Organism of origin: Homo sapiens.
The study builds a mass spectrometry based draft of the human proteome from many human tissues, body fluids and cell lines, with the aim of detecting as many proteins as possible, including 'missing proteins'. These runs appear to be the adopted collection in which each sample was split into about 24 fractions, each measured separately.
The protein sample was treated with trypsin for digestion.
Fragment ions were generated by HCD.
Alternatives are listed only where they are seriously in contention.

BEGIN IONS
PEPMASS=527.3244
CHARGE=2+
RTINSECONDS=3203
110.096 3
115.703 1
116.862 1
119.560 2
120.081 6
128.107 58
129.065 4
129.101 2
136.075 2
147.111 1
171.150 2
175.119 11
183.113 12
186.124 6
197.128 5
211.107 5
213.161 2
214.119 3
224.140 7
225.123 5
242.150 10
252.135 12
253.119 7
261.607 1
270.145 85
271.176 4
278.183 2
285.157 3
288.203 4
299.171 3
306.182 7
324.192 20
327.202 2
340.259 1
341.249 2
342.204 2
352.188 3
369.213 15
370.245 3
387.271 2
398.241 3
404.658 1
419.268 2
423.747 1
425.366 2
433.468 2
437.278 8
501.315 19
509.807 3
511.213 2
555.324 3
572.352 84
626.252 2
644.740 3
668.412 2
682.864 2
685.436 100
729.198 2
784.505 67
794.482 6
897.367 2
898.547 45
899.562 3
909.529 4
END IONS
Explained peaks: 128.107 is a1 | 175.119 is y1 | 186.124 is internal NV-CO | 213.161 is internal VL | 214.119 is internal NV | 242.150 is a2 | 252.135 is b2-H2O | 253.119 is b2-NH3 | 270.145 is b2 | 271.176 is y2-NH3 | 285.157 is internal ANV | 288.203 is y2 | 299.171 is internal LAN | 327.202 is internal NVL | 352.188 is b3-NH3 | 369.213 is b3 | 370.245 is y3-NH3 | 387.271 is y3 | 398.241 is internal NVLA | 501.315 is y4 | 555.324 is y5-NH3 | 572.352 is y5 | 668.412 is y6-NH3 | 685.436 is y6 | 784.505 is y7 | 898.547 is y8
Possible peptides:
* [Acetyl]-LNVLANVIR (prob. 99%)
Molecular formula: C47H84N14O13 | Monoisotopic mass: 1052.6342 Da | Precursor mass error: +0.0 ppm | Matched intensity: 80% | Order taken from the database: none